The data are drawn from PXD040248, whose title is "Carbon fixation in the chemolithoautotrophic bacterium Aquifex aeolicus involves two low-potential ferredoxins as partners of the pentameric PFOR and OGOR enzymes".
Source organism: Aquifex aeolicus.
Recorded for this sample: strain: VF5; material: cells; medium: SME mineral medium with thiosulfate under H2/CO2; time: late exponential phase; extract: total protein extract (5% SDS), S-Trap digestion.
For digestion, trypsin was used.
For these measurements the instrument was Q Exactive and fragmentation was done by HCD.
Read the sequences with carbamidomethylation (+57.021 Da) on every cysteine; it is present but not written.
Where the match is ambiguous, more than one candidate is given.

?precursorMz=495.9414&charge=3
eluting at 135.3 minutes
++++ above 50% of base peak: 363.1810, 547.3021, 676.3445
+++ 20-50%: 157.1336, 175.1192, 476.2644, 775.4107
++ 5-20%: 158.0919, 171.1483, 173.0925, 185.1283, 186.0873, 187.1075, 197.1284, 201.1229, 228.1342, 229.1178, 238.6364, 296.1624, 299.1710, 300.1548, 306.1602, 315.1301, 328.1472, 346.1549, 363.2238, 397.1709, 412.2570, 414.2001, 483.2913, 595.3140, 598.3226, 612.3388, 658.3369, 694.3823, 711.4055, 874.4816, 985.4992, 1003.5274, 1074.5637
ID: ALLNAEVVEALGMR
Conf.: 99%
Modifications: none
Formula: C64H112N18O20S
Bonds covered: 11 of 13
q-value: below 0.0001
Protein's organism: Aquifex aeolicus
Explained peaks:
157.1336 a2
158.0919 y1-NH3
175.1192 y1
185.1283 b2
186.0873 int NA
201.1229 int EV-CO
228.1342 int LN
229.1178 int EV
238.6364 y4²⁺
299.1710 int LNA
300.1548 int AEV
306.1602 y2
315.1301 int NAE
346.1549 y3-NH3
363.1810 y3
412.2570 b4
414.2001 int NAEV
476.2644 y4
483.2913 b5
547.3021 y5
595.3140 b6-NH3
612.3388 b6
658.3369 y6-H2O
676.3445 y6
694.3823 b7-NH3
711.4055 b7
775.4107 y7
874.4816 y8
1003.5274 y9
1074.5637 y10